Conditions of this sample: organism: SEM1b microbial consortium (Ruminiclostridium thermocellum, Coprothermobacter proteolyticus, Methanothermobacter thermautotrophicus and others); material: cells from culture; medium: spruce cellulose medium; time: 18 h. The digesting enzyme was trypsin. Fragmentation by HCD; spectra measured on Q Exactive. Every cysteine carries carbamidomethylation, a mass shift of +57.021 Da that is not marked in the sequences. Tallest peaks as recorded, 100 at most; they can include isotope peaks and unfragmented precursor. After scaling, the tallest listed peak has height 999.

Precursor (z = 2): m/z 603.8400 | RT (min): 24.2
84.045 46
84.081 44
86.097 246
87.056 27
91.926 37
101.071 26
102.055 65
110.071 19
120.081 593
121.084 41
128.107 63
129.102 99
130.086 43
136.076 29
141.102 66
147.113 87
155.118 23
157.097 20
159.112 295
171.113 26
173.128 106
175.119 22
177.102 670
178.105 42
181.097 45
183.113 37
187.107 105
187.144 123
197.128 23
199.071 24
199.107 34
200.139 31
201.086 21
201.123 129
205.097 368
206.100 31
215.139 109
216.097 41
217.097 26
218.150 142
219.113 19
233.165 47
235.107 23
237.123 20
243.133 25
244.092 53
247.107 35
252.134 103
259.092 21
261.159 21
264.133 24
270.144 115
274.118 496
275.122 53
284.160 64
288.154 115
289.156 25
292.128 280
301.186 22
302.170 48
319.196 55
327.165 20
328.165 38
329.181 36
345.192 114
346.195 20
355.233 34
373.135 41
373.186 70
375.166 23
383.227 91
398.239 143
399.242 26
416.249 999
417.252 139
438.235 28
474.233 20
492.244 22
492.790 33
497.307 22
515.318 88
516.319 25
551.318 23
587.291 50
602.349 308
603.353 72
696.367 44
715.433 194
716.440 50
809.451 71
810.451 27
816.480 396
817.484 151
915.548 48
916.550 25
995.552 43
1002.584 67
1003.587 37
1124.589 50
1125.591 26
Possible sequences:
  GFSVTISVPTAK | very strong, 99%
PTMs: none | Precursor error: -0.1 ppm | Intensity explained: 78% | Backbone bonds with an ion: 9 of 11 | From protein: Succinyl-diaminopimelate desuccinylase (COPRO5265_1515, B5Y693) | Position in protein: 176-187 | Organism: Coprothermobacter proteolyticus | Stretches of unproven order: G1-F2, I6-S7
Peaks accounted for: 84.081 [K-NH3 immonium], 86.097 [L/I immonium], 120.081 [F immonium], 121.084 [F immonium iso1], 129.102 [y(1)-H2O], 130.086 [y(1)-NH3], 147.113 [y(1)], 159.112 [int(SV-CO)], 171.113 [int(PT-CO)], 177.102 [a(2)], 178.105 [a(2) iso1], 181.097 [int(PT-H2O)], 187.107 [int(SV)], 187.144 [int(TI-CO)], 197.128 [int(VP)], 199.107 [int(PT)], 200.139 [y(2)-H2O], 201.123 [y(2)-NH3], 205.097 [b(2)], 206.100 [b(2) iso1], 215.139 [int(TI)], 217.097 [int(FS-H2O)], 218.150 [y(2)], 235.107 [int(FS)], 252.134 [int(PTA-H2O)], 264.133 [a(3)], 270.144 [int(PTA)], 274.118 [b(3)-H2O], 275.122 [b(3)-H2O iso1], 284.160 [int(SVP)], 288.154 [int(SVT)], 289.156 [int(SVT) iso1], 292.128 [b(3)], 301.186 [y(3)-H2O], 302.170 [y(3)-NH3], 319.196 [y(3)], 373.186 [b(4)-H2O], 398.239 [y(4)-H2O], 399.242 [y(4)-H2O iso1], 416.249 [y(4)], 417.252 [y(4) iso1], 474.233 [b(5)-H2O], 492.244 [b(5)], 492.790 [y(10)-H2O^2+], 497.307 [y(5)-H2O], 515.318 [y(5)], 516.319 [y(5) iso1], 715.433 [y(7)], 716.440 [y(7) iso1], 816.480 [y(8)], 817.484 [y(8) iso1], 915.548 [y(9)], 916.550 [y(9) iso1], 1002.584 [y(10)], 1003.587 [y(10) iso1]